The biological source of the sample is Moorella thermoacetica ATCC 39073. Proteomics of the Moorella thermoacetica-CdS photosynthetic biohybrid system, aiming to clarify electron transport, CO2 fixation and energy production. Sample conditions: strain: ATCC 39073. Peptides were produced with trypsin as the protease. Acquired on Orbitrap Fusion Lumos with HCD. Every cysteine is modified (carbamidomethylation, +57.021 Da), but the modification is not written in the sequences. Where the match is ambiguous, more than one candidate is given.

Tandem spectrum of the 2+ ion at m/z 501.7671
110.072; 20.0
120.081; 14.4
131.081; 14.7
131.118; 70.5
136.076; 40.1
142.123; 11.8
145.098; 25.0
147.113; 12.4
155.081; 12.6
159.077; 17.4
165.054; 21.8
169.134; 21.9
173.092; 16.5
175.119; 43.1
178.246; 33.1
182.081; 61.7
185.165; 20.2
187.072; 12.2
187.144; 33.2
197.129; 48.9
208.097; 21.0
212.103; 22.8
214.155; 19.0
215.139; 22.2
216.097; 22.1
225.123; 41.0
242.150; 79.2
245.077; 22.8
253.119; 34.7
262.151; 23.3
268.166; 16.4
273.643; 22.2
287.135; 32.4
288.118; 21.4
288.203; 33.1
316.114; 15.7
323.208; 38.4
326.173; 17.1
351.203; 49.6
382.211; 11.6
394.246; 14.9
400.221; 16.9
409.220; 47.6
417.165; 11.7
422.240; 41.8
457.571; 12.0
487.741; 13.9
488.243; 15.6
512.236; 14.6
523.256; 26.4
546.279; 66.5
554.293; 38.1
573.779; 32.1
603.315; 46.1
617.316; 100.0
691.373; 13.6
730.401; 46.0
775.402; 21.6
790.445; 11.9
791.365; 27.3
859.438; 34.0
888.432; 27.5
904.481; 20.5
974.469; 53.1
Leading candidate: ITANGDVANK (confidence 0.85)
PTMs: none
Formula: C41H71N13O16
Theoretical neutral mass: 1001.5142 Da
Precursor error: +5.5 ppm
Share of listed intensity explained: 16%
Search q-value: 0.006
Fragment assignments: 147.113 (y1) | 187.144 (a2) | 197.129 (b2-H2O) | 215.139 (b2) | 268.166 (b3-H2O) | 273.643 (y5²⁺) | 382.211 (b4-H2O) | 400.221 (b4) | 546.279 (y5) | 603.315 (y6)
Apparently also in the isolation window: LQLTADELAHFSR, charge 3, m/z 500.93; its peaks: 175.119 (y1) | 242.150 (b2) | 262.151 (y2) | 409.220 (y3) | 617.316 (y5) | 730.401 (y6) | 859.438 (y7) | 974.469 (y8)